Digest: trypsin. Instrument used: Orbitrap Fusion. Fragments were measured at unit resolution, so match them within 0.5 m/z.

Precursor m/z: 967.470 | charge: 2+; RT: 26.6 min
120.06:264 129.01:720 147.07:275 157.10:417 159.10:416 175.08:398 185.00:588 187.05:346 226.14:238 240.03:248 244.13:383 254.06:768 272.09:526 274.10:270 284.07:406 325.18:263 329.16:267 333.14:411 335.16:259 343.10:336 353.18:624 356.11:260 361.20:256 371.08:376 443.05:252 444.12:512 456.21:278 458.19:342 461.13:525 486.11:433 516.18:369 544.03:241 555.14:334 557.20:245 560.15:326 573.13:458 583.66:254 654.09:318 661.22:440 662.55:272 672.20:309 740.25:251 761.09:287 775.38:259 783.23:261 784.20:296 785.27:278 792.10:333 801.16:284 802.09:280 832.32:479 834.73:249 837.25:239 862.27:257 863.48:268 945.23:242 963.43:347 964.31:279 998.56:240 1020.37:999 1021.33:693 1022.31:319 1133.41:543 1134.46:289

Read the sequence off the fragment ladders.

Precursor: m/z 967.470; charge: 2+; neutral mass: 1932.925 Da.

y series, read from the C-terminus, beginning at water plus a proton (19.018):
y1 147.07: +128.05 = K/Q
y2 333.14: +186.07 = W
y3 461.13: +127.99 = K/Q
y4 560.15: +99.02 = V
y5 661.22: +101.07 = T
y6 775.38: +114.16 = N
y7 832.32: +56.94 = G
y8 963.43: +131.11 = M
y9 1020.37: +56.94 = G
y10 1133.41: +113.04 = L/I
Going from the last y ion to the whole peptide (MH+): 800.52 = residues left unassigned

b-ion ladder, read starting at the N-terminus, from a single proton (1.007):
b2 185.00: +183.99 = tentatively A + L/I, or P + S, order unknown
b3 272.09: +87.09 = S
b4 371.08: +98.99 = V
b5 458.19: +87.11 = S
b6 573.13: +114.94 = D
b7 672.20: +99.07 = V
b8 801.16: +128.96 = E

These singly charged ions give only part of the sequence: {183.99}SVSDVELGMGNTV(K/Q)W(K/Q). Each L may be isoleucine.

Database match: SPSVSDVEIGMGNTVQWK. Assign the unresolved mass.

Gap 183.99 -> SP (184.085)
Peptide mass: 1932.925 Da (calculated).

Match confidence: very strong
What each peak is: {"y1 +K": 147.07, "y2 +W": 333.14, "y3 +Q": 461.13, "y4 +V": 560.15, "y5 +T": 661.22, "y6 +N": 775.38, "y7 +G": 832.32, "y8 +M": 963.43, "y9 +G": 1020.37, "y10 +I": 1133.41, "b2 +SP": 185.00, "b3 +S": 272.09, "b4 +V": 371.08, "b5 +S": 458.19, "b6 +D": 573.13, "b7 +V": 672.20, "b8 +E": 801.16, "y1-H2O": 129.01, "y3-H2O": 443.05, "b3-H2O": 254.06, "b6-H2O": 555.14, "b8-H2O": 783.23, "b8-NH3": 784.20, "a2": 157.10, "a3": 244.13, "a4": 343.10, "imm(W)": 159.10, "y9 iso1": 1021.33, "y10 iso1": 1134.46}